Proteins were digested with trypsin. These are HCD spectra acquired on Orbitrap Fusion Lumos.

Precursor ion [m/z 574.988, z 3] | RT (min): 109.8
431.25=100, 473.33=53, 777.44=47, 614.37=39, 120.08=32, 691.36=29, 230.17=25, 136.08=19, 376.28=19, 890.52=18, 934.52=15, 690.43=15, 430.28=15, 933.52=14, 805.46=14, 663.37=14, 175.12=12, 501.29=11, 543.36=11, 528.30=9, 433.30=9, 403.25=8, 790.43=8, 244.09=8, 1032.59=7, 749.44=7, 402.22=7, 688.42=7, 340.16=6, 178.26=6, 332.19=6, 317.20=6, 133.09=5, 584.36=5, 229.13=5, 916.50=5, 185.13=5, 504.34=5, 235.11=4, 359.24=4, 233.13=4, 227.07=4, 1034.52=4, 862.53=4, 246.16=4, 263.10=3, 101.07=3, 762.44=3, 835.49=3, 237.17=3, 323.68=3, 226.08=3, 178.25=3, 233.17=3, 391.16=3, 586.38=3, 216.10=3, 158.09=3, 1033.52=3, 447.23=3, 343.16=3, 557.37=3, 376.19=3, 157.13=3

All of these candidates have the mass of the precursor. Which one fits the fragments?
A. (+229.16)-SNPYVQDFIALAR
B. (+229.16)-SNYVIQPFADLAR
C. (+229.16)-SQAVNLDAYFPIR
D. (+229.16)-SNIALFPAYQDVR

Result: A, (+229.16)-SNPYVQDFIALAR. Match counts for b and y ions: 15 for A, 6 for B, 2 for C and 4 for D.

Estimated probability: 0.99
Peak identities:
431.25  b2
120.08  imm. F
691.36  b4
230.17  tag ion
136.08  imm. Y
934.52  y8 isotope
690.43  y6
430.28  y4
933.52  y8
805.46  y7
663.37  a4
175.12  y1
543.36  y5
528.30  b3
403.25  a2
790.43  b5
244.09  QD internal
1032.59  y9
317.20  b1
229.13  y2-NH3
916.50  y8-NH3
185.13  IA internal
235.11  DF-CO internal
359.24  y3
246.16  y2
263.10  DF internal
101.07  imm. Q
762.44  a5
391.16  QDF internal
216.10  QD-CO internal
158.09  y1-NH3
1033.52  b7
447.23  DFIA internal
343.16  VQD internal
376.19  DFI internal
157.13  IA-CO internal